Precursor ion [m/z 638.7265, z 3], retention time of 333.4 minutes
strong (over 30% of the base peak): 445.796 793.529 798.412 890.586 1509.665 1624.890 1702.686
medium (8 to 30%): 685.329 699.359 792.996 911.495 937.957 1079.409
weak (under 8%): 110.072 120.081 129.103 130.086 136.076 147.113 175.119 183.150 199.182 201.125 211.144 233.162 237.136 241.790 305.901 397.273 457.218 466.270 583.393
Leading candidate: VHTEAFLLLPPLVVLPR - very strong, 99%
Elemental formula: C93H152N22O21
Theoretical neutral mass: 1913.1502 Da
Cleavages seen: 8 of 16
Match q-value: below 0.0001
Fragment ions: 110.072 imm(H), 120.081 imm(F), 175.119 y1, 183.150 internal LP-CO, 211.144 internal LP, 237.136 b2, 397.273 y7^2, 445.796 y8^2, 583.393 y5, 685.329 b6, 793.529 y7, 798.412 b7, 890.586 y8, 911.495 b8

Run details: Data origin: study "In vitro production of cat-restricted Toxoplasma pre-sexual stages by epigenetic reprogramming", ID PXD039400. The study's record names Homo sapiens and Toxoplasma gondii RH. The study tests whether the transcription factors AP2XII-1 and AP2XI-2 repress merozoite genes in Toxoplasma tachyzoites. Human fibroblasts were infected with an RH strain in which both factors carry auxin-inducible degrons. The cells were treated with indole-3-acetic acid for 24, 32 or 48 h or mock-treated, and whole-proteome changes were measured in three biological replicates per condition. Sample conditions: strain: RH AP2XII-1 mAID / AP2XI-2 mAID; material: infected human foreskin fibroblast cells; genotype: AP2XII-1 and AP2XI-2 conditional double knockdown (auxin-inducible degron); treatment: indole-3-acetic acid (AP2 depletion); time: 48 h; medium: DMEM with 10% fetal bovine serum. The digest was prepared with trypsin. The spectra were recorded on Q Exactive HF.